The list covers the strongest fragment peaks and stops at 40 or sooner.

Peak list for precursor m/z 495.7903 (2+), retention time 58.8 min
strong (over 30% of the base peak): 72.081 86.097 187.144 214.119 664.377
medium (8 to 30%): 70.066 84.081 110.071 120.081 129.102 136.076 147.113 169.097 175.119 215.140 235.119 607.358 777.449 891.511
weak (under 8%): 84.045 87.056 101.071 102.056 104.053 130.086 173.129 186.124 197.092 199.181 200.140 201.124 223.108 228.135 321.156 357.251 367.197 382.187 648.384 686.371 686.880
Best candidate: VNLGIGVYR (very strong)
Calculated monoisotopic mass: 989.5658 Da
Mass error: +0.2 ppm
Share of listed intensity explained: 55%
Backbone bonds with an ion: 5 of 8
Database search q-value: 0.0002
Neutral mass: 989.566 Da
Peak identities: imm(L/I) (86.097) | imm(V) (72.081) | b2 (214.119) | y6 (664.377) | imm(Y) (136.076) | y1 (175.119) | y5 (607.358) | y8 (891.511) | internal-NL-CO (200.140) | b2-NH3 (197.092) | b4-NH3 (367.197) | a2 (186.124) | imm(N) (87.056) | y2-NH3 (321.156) | internal-NL (228.135)

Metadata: For digestion, trypsin was used. Mass spectrometer: Q Exactive HF-X. Fragmentation method: HCD.